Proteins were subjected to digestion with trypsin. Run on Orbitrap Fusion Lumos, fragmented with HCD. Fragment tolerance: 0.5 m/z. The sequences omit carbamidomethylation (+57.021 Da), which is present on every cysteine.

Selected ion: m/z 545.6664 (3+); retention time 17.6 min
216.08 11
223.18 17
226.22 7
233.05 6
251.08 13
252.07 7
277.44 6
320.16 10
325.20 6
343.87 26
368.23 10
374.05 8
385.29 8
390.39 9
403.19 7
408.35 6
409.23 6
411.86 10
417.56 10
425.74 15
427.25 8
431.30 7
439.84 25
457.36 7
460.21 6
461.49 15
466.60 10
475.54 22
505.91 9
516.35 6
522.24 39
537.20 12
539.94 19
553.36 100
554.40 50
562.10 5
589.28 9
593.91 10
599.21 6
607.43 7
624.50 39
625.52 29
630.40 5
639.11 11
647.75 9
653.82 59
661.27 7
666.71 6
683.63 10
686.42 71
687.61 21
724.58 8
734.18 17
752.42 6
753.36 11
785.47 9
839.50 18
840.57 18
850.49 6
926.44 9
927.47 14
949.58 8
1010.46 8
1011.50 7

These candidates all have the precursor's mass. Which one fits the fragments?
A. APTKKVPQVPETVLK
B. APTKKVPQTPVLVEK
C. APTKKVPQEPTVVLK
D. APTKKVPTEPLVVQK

Which one? A, APTKKVPQVPETVLK.

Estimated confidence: firm
Peak annotations: y4 = 460.21 | y5 = 589.28 | y6 = 686.42 | y7 = 785.47 | y8++ = 457.36 | y9 = 1010.46 | y9++ = 505.91 | y12++ = 683.63 | y13++ = 734.18 | y14+++ = 522.24 | b8 = 850.49 | b8++ = 425.74 | b9 = 949.58 | b9++ = 475.54 | b12++ = 639.11 | b6-H2O = 607.43 | y6++ or b10-H2O+++ = 343.87 | precursor-H2O+++ = 539.94 | y6 isotope = 687.61